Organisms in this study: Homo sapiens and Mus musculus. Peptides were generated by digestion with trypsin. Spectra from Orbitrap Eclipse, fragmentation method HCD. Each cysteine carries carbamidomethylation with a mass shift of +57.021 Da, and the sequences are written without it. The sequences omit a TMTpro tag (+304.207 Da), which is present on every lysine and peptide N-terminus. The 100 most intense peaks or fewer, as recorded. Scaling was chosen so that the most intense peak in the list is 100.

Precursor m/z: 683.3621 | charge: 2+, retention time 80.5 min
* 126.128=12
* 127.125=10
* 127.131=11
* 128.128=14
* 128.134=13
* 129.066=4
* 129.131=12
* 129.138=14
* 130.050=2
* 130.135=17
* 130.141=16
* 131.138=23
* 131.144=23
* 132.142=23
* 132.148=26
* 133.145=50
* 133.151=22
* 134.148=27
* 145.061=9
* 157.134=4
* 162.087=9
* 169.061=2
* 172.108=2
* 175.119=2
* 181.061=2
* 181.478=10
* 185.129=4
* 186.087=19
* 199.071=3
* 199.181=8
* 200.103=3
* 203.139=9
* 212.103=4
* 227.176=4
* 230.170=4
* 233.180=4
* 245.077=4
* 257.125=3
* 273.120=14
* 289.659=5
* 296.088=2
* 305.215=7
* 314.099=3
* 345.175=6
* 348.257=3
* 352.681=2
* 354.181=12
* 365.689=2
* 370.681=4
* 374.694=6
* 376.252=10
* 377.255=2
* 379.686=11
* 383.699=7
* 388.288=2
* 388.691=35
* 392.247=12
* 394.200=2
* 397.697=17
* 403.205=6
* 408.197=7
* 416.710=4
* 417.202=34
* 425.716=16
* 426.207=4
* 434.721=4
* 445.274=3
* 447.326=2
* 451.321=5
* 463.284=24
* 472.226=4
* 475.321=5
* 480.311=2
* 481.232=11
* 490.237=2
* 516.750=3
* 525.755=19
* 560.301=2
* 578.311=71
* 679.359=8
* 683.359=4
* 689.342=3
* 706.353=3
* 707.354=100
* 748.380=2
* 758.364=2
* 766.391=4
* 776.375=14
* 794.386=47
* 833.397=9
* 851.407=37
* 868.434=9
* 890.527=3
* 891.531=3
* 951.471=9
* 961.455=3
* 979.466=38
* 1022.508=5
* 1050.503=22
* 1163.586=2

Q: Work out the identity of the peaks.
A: 203.139 -> y2 +LA; 392.247 -> b1 +S; 463.284 -> b2 +A; 578.311 -> b3 +D; 707.354 -> b4 +E; 794.386 -> b5 +S; 851.407 -> b6 +G; 979.466 -> b7 +Q; 1050.503 -> b8 +A; 1163.586 -> b9 +L; 185.129 -> y2-H2O; 445.274 -> b2-H2O; 560.301 -> b3-H2O; 689.342 -> b4-H2O; 776.375 -> b5-H2O; 833.397 -> b6-H2O; 961.455 -> b7-H2O; 679.359 -> a4; 766.391 -> a5; 951.471 -> a7; 1022.508 -> a8; 683.359 -> parent++; 145.061 -> int(SG); 172.108 -> int(QA-CO); 186.087 -> int(GQ); 199.181 -> int(LL-CO); 200.103 -> int(QA); 227.176 -> int(LL); 245.077 -> int(DE); 257.125 -> int(GQA); 273.120 -> int(SGQ); 305.215 -> tag ion; 126.128 -> tag reporter; 127.125 -> tag reporter; 127.131 -> tag reporter; 128.128 -> tag reporter; 128.134 -> tag reporter; 129.131 -> tag reporter; 129.138 -> tag reporter; 130.135 -> tag reporter; 130.141 -> tag reporter; 131.138 -> tag reporter; 131.144 -> tag reporter; 132.142 -> tag reporter; 132.148 -> tag reporter; 133.145 -> tag reporter; 133.151 -> tag reporter; 134.148 -> tag reporter

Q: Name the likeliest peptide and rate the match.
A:
* SADESGQALLA - high, 99%

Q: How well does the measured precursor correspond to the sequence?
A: With a calculated m/z of 683.3627, the error comes to -0.9 ppm.